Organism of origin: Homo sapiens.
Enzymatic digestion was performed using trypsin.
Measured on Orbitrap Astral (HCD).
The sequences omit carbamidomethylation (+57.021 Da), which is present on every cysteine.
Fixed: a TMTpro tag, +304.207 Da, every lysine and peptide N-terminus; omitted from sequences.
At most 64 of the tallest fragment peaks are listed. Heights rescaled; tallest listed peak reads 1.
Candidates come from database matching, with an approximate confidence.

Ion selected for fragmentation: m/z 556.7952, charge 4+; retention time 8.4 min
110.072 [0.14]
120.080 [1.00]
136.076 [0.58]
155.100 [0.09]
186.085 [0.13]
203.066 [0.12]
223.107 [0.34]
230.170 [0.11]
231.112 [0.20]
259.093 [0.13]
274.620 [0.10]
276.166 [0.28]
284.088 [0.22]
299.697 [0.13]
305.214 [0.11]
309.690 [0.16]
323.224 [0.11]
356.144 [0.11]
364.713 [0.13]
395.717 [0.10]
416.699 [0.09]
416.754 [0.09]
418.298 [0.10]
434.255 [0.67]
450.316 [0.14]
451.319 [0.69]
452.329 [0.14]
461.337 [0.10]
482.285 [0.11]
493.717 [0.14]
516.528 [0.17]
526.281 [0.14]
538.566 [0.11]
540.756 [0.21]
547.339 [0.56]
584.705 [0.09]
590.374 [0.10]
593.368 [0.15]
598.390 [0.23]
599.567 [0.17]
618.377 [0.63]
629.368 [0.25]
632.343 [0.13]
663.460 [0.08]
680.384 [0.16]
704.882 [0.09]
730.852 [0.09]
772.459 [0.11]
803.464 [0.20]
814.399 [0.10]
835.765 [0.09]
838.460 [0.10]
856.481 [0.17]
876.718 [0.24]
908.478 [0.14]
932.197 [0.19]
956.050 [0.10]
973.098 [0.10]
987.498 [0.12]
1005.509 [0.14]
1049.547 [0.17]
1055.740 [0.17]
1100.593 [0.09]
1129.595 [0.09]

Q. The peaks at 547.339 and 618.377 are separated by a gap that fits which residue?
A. They sit 71.038 apart, and that matches alanine (A) (residue mass 71.037).

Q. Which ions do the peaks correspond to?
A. 451.319 is y1 +K | 598.390 is y2 +F | 299.697 is y2^2 | 856.481 is y4 +EE | 434.255 is b1 +E | 547.339 is b2 +I | 618.377 is b3 +A | 803.464 is b5 +QG | 1005.509 is b7 +DS | 838.460 is y4-H2O | 730.852 is y10-H2O^2 | 987.498 is b7-H2O | 1100.593 is b8-H2O | 590.374 is a3 | 186.085 is int(QG) | 203.066 is int(DS) | 259.093 is int(EE) | 120.080 is imm(F) | 136.076 is imm(Y) | 305.214 is intact tag

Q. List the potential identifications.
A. EIAQGDSISYEEFK (99%)

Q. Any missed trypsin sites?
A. Zero missed sites.

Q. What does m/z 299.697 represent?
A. The annotation at m/z 299.697 is y2^2, which stands for the last 2 residues (FK), charge 2+.

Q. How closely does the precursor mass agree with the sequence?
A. -1.8 ppm, based on a calculated m/z of 556.7962.

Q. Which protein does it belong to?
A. Lysophosphatidylcholine acyltransferase 2 (LPCAT2, Q7L5N7), residues 474 to 487.